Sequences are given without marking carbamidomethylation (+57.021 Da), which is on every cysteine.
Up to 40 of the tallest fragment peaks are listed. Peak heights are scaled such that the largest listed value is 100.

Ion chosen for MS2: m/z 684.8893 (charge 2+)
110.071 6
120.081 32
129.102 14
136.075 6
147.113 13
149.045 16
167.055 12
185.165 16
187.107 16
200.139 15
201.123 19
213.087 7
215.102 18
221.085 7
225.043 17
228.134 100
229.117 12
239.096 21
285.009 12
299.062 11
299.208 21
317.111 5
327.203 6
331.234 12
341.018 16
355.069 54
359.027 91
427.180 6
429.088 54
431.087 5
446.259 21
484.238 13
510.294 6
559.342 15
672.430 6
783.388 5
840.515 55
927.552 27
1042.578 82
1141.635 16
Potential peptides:
#1 GGLVDSPALIDALK 0.99
Theoretical neutral mass: 1367.7660 Da
Precursor error: -1.4 ppm
Share of listed intensity explained: 53%
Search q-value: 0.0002
Neutral mass: 1367.764 Da
Peaks accounted for: 129.102 -> y1-H2O; 147.113 -> y1; 187.107 -> int VD-CO; 200.139 -> a3; 201.123 -> int ID-CO; 215.102 -> int VD; 228.134 -> b3; 229.117 -> int ID; 299.208 -> a4; 327.203 -> b4; 331.234 -> y3; 446.259 -> y4; 510.294 -> int PALID; 559.342 -> y5; 672.430 -> y6; 840.515 -> y8; 927.552 -> y9; 1042.578 -> y10; 1141.635 -> y11

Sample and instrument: Proteolytic enzyme: trypsin. These are HCD spectra acquired on Q Exactive HF.